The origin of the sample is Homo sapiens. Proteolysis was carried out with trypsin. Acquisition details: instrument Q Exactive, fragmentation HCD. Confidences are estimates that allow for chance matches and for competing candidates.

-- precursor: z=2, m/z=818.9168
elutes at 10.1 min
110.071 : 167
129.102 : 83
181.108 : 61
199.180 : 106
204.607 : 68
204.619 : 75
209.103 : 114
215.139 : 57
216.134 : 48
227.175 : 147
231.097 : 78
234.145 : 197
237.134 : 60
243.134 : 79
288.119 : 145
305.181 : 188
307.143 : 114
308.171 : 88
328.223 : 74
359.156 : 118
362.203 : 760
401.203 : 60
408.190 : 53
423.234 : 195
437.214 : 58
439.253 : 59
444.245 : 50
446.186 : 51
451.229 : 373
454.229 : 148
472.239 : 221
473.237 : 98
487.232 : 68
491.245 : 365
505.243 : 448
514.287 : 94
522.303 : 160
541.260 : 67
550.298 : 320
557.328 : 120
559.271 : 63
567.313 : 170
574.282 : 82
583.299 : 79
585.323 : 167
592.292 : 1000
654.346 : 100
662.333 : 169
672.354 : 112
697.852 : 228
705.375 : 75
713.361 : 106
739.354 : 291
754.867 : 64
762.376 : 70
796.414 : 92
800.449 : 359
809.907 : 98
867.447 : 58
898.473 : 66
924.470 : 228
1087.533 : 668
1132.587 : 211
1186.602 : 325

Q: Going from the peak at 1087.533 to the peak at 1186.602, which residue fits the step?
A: It works out to 99.069, which fits valine (V) (residue mass 99.068).

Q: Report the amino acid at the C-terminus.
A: Lysine, K.

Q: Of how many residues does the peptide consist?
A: Peptide length = 14 residues.

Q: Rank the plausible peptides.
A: IEAHVYGKPHPTC(cam)K - very strong, 99%

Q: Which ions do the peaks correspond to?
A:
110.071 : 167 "H immonium"
129.102 : 83 "y1-18"
181.108 : 61 "AH-28 internal"
199.180 : 106 "?"
204.607 : 68 "?"
204.619 : 75 "?"
209.103 : 114 "AH internal"
215.139 : 57 "a2"
216.134 : 48 "?"
227.175 : 147 "?"
231.097 : 78 "?"
234.145 : 197 "?"
237.134 : 60 "HV internal"
243.134 : 79 "b2"
288.119 : 145 "?"
305.181 : 188 "?"
307.143 : 114 "y2"
308.171 : 88 "AHV internal"
328.223 : 74 "?"
359.156 : 118 "?"
362.203 : 760 "?"
401.203 : 60 "?"
408.190 : 53 "y3"
423.234 : 195 "a4"
437.214 : 58 "EAHV internal"
439.253 : 59 "?"
444.245 : 50 "?"
446.186 : 51 "?"
451.229 : 373 "b4"
454.229 : 148 "y8-17^2"
472.239 : 221 "?"
473.237 : 98 "?"
487.232 : 68 "y4-18"
491.245 : 365 "?"
505.243 : 448 "y4"
514.287 : 94 "?"
522.303 : 160 "a5"
541.260 : 67 "?"
550.298 : 320 "b5"
557.328 : 120 "?"
559.271 : 63 "?"
567.313 : 170 "?"
574.282 : 82 "?"
583.299 : 79 "?"
585.323 : 167 "?"
592.292 : 1000 "?"
654.346 : 100 "?"
662.333 : 169 "y11^2"
672.354 : 112 "?"
697.852 : 228 "y12^2"
705.375 : 75 "?"
713.361 : 106 "b6"
739.354 : 291 "y6"
754.867 : 64 "?"
762.376 : 70 "y13^2"
796.414 : 92 "?"
800.449 : 359 "?"
809.907 : 98 "parent-18^2"
867.447 : 58 "y7"
898.473 : 66 "b8"
924.470 : 228 "y8"
1087.533 : 668 "y9"
1132.587 : 211 "b10"
1186.602 : 325 "y10"

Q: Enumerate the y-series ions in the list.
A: y2, y3, y4, y6, y7, y8, y9, y10, y11, y12 and y13.

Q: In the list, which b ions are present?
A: b2, b4, b5, b6, b8 and b10.

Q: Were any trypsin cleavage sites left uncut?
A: No missed cleavages.

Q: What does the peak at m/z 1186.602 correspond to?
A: At m/z 1186.602 the ion is y10, which denotes the last 10 residues (VYGKPHPTCK), charge 1+.